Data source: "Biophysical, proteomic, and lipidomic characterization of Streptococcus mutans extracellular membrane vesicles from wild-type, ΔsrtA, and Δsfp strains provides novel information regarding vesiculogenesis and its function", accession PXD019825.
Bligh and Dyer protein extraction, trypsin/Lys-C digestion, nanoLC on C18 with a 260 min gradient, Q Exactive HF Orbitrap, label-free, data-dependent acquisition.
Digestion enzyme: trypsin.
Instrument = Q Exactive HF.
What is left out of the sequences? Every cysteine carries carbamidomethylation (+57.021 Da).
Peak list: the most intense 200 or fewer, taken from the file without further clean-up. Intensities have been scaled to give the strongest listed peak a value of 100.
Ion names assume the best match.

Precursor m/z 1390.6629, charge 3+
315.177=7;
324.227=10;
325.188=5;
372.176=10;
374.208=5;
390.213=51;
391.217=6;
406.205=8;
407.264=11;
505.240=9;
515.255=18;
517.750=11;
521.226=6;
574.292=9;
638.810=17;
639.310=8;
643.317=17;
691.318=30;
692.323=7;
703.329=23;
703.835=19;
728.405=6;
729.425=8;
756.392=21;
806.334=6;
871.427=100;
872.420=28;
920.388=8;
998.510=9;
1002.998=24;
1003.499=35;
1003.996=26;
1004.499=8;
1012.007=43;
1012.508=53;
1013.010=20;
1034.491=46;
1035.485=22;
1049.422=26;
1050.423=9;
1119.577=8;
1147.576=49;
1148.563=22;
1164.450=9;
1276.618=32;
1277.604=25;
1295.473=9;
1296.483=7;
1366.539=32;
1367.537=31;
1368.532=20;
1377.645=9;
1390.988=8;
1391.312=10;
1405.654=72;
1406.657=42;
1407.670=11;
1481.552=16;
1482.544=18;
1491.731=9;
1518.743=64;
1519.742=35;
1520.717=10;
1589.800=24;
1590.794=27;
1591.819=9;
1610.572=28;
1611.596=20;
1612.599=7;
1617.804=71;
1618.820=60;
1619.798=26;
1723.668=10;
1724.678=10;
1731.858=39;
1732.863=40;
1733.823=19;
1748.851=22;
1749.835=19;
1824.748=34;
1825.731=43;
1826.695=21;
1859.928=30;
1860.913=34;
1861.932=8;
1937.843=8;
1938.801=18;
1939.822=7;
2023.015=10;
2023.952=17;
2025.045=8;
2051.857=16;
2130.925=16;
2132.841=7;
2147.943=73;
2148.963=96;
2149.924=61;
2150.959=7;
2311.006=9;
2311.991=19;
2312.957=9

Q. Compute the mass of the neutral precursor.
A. 4168.967 Da, the result of (m/z minus 1.00728) times 3.

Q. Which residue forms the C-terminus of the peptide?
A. Lysine, symbol K.

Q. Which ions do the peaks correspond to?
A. 315.177 (b3) | 324.227 (PII internal) | 372.176 (IEE internal) | 374.208 (YPI internal) | 390.213 (y3) | 391.217 (y3 isotope) | 406.205 (NKY internal) | 505.240 (y4) | 515.255 (b5) | 517.750 (b9++) | 521.226 (DYIE internal) | 574.292 (b10++) | 638.810 (b11++) | 639.310 (b11++ isotope) | 643.317 (b6) | 691.318 (y5) | 692.323 (y5 isotope) | 703.329 (b12++) | 703.835 (b12++ isotope) | 728.405 (a7) | 756.392 (b7) | 806.334 (y6) | 871.427 (b8) | 920.388 (y7) | 1002.998 (b17-H2O++) | 1003.499 (b17-NH3++) | 1003.996 (b17-NH3++ isotope) | 1004.499 (b17-NH3++ 2nd isotope) | 1012.007 (b17++) | 1012.508 (b17++ isotope) | 1013.010 (b17++ 2nd isotope) | 1034.491 (b9) | 1049.422 (y8) | 1050.423 (y8 isotope) | 1119.577 (a10) | 1147.576 (b10) | 1164.450 (y9) | 1276.618 (b11) | 1295.473 (y10) | 1296.483 (y10 isotope) | 1366.539 (y11) | 1367.537 (y11 isotope) | 1368.532 (y11 2nd isotope) | 1405.654 (b12) | 1406.657 (b12 isotope) | 1407.670 (b12 2nd isotope) | 1481.552 (y12) | 1482.544 (y12 isotope) | 1518.743 (b13) | 1519.742 (b13 isotope) | 1610.572 (y13) | 1617.804 (b14) | 1618.820 (b14 isotope) | 1723.668 (y14) | 1724.678 (y14 isotope) | 1731.858 (b15) | 1732.863 (b15 isotope) | 1824.748 (y15) | 1859.928 (b16) | 1937.843 (y16) | 2023.015 (b17) | 2130.925 (y18-NH3) | 2147.943 (y18) | 2148.963 (y18 isotope) | 2311.006 (y19) | 2311.991 (y19 isotope)

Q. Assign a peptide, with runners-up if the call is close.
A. RSAAEQIDYIEELVNKYPIITIEDAMDENDWDGWK
Confidence in the match: near certain, 99%